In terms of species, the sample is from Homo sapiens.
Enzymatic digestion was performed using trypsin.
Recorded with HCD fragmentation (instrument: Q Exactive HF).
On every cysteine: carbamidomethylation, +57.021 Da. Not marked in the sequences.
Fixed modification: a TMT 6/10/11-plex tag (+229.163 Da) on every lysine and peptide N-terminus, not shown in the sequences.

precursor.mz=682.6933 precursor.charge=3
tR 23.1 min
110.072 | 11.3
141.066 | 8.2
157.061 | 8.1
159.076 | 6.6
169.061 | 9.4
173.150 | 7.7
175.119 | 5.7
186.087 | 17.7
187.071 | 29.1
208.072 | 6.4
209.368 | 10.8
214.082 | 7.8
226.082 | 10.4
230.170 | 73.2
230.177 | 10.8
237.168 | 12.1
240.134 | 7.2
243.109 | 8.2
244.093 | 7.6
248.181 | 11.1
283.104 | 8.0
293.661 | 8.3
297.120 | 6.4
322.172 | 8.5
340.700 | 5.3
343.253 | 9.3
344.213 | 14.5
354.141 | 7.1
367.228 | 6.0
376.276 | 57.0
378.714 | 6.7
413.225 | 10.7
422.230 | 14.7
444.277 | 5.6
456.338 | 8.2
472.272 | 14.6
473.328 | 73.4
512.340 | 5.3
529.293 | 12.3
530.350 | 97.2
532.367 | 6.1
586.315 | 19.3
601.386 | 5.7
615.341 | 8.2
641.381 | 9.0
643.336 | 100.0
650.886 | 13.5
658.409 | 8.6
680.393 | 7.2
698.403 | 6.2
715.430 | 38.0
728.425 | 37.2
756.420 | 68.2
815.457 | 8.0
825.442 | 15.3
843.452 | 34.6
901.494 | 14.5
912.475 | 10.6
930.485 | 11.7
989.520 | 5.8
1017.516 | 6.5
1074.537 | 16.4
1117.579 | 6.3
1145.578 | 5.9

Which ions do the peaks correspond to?
y1 +K	376.276
y2 +P	473.328
y2(2+)	237.168
y3 +G	530.350
y4 +Q	658.409
y5 +G	715.430
y7 +GE	901.494
b1 +N	344.213
b2 +Q	472.272
b3 +G	529.293
b4 +G	586.315
b5 +G	643.336
b6 +L	756.420
b7 +S	843.452
b8 +S	930.485
b9 +S	1017.516
b10 +G	1074.537
b11 +A	1145.578
y3-H2O	512.340
y4-NH3	641.381
y5-NH3	698.403
b7-H2O	825.442
b8-H2O	912.475
a2	444.277
a5	615.341
a6	728.425
a7	815.457
a9	989.520
a11	1117.579
internal GE-CO	159.076
internal GE-H2O	169.061
internal QG	186.087
internal GE	187.071
internal GEG-H2O	226.082
internal QGG	243.109
internal GEG	244.093
tag ion	230.170

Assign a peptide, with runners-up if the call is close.
NQGGGLSSSGAGEGQGPK
Confidence in the match: 99%

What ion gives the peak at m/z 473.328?
m/z 473.328 = y2; the last 2 residues (PK), charge 1+.

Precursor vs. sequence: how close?
The calculated m/z comes out at 682.6921, for an error of +1.8 ppm.

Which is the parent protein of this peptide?
Bifunctional glutamate/proline--tRNA ligase (EPRS1, P07814), residues 992 to 1009.

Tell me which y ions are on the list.
y1, y2, y3, y4, y5 and y7.